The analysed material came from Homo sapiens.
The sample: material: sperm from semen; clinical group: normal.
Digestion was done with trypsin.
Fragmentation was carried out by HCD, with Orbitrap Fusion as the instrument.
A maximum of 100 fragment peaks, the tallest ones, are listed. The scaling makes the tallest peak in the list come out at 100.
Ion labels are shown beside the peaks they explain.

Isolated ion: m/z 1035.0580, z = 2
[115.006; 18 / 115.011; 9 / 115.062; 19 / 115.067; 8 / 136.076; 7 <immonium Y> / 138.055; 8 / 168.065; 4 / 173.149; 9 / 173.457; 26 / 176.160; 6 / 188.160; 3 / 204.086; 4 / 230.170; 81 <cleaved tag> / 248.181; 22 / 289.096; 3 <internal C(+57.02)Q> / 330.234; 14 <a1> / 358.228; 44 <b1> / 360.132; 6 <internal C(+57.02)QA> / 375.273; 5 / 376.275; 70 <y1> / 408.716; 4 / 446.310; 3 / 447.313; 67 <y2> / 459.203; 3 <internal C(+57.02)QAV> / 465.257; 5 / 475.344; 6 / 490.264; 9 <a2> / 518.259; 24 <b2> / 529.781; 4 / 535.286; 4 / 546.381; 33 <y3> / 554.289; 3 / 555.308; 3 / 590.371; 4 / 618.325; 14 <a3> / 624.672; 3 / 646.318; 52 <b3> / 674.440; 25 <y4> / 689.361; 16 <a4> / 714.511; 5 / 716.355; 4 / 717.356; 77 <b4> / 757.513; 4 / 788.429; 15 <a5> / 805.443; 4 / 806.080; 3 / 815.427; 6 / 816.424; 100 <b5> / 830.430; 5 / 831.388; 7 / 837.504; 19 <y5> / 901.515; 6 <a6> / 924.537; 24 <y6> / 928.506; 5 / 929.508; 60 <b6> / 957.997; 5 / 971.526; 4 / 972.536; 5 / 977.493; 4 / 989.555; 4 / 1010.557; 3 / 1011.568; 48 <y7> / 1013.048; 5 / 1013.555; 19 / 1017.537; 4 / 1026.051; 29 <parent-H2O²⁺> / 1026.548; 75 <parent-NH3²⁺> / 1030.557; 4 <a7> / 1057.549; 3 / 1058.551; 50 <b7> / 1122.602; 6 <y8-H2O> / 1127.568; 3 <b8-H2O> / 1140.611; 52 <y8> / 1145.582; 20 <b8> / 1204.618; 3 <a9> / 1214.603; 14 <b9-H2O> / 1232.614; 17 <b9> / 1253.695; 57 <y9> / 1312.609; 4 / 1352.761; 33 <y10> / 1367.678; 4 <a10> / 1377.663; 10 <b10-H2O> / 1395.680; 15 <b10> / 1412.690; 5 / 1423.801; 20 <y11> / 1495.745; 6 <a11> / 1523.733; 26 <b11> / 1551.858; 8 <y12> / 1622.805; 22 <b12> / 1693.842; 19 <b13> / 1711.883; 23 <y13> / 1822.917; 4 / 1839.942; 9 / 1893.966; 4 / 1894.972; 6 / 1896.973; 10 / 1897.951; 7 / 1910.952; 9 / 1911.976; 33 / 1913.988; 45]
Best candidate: (+229.16)-QC(+57.02)QAVIESSYQVAK(+229.16)
ID confidence: confident, 99%
Precursor error: -0.7 ppm
Backbone bonds with an ion: 13 of 13
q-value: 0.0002
Protein match: Carnitine O-palmitoyltransferase 1, muscle isoform (CPT1B, Q92523)
Residues: 525-538
Neutral mass: 2068.101 Da
Residues the ladder does not order: none